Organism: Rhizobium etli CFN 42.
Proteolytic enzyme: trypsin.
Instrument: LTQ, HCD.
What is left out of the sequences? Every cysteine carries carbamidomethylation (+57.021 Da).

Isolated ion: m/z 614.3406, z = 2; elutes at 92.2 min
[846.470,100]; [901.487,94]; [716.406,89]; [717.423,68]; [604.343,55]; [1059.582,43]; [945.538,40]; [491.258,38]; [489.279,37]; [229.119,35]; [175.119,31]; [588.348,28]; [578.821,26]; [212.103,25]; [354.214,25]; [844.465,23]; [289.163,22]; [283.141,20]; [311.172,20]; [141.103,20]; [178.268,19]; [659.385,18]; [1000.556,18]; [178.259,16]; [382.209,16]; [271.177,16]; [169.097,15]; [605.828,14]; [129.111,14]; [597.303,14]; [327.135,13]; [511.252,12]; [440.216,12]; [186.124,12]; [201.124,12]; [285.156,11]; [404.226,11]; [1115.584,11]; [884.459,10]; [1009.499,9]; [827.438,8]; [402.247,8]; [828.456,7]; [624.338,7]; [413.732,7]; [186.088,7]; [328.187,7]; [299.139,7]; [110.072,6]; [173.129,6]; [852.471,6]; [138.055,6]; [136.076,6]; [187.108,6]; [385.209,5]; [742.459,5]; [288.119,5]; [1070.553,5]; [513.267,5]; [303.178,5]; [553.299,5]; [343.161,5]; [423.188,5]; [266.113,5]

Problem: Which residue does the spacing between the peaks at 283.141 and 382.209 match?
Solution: That is a gap of 99.068, so it matches valine (V) (residue mass 99.068).

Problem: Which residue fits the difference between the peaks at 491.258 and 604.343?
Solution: Difference 113.085, in line with leucine or isoleucine (L/I) (residue mass 113.084).

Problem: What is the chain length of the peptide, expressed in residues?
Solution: Residues: 12.

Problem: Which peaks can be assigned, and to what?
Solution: y1 = 175.119; y3 = 303.178; y4 = 404.226; y5 = 491.258; y6 = 604.343; y7 = 717.423; y8 = 846.470; y9 = 945.538; y10 = 1059.582; y11++ = 578.821; b2 = 169.097; b3 = 283.141; b4 = 382.209; b5 = 511.252; b6 = 624.338; y8-H2O = 828.456; b3-NH3 = 266.113; a2 = 141.103; a4 = 354.214; p-NH3++ = 605.828; internal LS-CO = 173.129; internal LS = 201.124; internal PN = 212.103; internal PNV = 311.172; internal NVE = 343.161; internal PNVE = 440.216; internal PNVEI = 553.299

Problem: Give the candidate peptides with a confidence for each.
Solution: {"APNVEILSTAGR": "99%"}
Another precursor seems to contribute: LDVGQGAVSIGGR [z=2] - b2 = 229.119; y3 = 289.163; b3 = 328.187; b4 = 385.209; y4 = 402.247; y5 = 489.279; b5 = 513.267; y6 = 588.348; y7 = 659.385; y8 = 716.406; y9 = 844.465; y10 = 901.487; y11 = 1000.556; y12 = 1115.584